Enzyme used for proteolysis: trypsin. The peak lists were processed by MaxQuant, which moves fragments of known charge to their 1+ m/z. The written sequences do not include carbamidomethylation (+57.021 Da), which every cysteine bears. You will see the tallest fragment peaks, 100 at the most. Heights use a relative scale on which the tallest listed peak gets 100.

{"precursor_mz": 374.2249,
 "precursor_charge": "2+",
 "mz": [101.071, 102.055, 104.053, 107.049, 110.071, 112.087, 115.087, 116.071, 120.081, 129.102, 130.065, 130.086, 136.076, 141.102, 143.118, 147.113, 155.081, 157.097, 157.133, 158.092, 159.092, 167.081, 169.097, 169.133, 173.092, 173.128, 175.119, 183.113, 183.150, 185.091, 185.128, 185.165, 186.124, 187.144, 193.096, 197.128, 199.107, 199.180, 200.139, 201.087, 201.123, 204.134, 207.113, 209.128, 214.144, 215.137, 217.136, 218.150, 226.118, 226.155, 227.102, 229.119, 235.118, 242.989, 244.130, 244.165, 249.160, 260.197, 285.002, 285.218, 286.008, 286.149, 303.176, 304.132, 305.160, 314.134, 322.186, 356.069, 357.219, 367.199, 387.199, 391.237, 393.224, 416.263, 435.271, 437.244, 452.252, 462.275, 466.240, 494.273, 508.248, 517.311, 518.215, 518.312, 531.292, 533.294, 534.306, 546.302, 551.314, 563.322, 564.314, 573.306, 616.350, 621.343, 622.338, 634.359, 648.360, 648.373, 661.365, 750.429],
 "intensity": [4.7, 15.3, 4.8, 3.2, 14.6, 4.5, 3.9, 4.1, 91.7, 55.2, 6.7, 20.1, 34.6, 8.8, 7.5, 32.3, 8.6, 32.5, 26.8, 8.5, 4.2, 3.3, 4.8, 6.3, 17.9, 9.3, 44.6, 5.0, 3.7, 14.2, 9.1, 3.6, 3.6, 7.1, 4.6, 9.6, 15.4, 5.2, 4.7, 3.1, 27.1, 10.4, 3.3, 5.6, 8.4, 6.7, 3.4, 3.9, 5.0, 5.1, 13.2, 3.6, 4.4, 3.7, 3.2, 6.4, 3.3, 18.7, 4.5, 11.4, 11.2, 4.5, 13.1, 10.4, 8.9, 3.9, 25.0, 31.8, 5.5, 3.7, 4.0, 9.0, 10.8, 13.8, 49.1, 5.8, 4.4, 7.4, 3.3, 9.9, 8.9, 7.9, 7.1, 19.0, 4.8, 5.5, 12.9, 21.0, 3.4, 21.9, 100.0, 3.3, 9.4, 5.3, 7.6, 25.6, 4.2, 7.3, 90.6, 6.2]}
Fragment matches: 147.113: y1 +K, 260.197: y2 +L, 391.237: y3 +M, 462.275: y4 +A, 563.322: y5 +T, 634.359: y6 +A, 185.128: b2 +LA, 129.102: y1-H2O, 130.086: y1-NH3, 616.350: y6-H2O, 157.133: a2, 104.053: imm. M
Candidate: LATAMLK [99%]
Calculated mass: 746.4360 Da
Mass error: -1.1 ppm
Intensity explained: 18%
Precursor neutral mass: 746.435 Da